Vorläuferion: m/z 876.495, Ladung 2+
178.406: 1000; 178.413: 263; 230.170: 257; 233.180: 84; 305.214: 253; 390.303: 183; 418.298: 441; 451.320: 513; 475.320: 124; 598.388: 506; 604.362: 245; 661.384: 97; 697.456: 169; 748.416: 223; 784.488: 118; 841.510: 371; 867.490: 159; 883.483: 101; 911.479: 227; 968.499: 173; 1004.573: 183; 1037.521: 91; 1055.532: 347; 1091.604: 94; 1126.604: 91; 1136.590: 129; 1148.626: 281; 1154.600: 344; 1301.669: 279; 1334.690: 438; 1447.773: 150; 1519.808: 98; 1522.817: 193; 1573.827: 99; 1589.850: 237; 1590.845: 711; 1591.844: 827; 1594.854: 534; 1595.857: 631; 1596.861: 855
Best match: (+304.21)-LGEGSYGSVFK(+304.21), confident, 99%
Formula: C68[13C]14H128N14[15N]4O23; Calculated monoisotopic mass: 1750.9751 Da; Explained intensity: 51%; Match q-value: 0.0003; Protein match: Serine/threonine-protein kinase 3 (STK3, Q13188); Location: 33-43; Precursor neutral mass: 1750.975 Da; Order not shown by the fragments: none
Ions assigned:
cleaved tag	305.214
a1	390.303
b1	418.298
y1	451.320
b2	475.320
y2	598.388
b3	604.362
b4	661.384
y3	697.456
b5	748.416
y4	784.488
y5	841.510
parent-H2O^2	867.490
a6	883.483
b6	911.479
b7	968.499
y6	1004.573
b8-H2O	1037.521
b8	1055.532
y7	1091.604
a9	1126.604
b9-H2O	1136.590
y8	1148.626
b9	1154.600
b10	1301.669
y10	1334.690

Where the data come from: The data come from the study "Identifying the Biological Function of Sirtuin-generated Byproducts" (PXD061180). The analysed material came from Homo sapiens. Sample details: strain: HCT116; material: cell lysate; extract: soluble fraction after 48-58 °C heat gradient; multiplexed treatments: water control, O-acetyl-ADP-ribose, ADP-ribose, nicotinamide, NAD, AMP (1 mM each). The proteins were cleaved with trypsin. MS instrument: Orbitrap Fusion Lumos | fragmentation: HCD.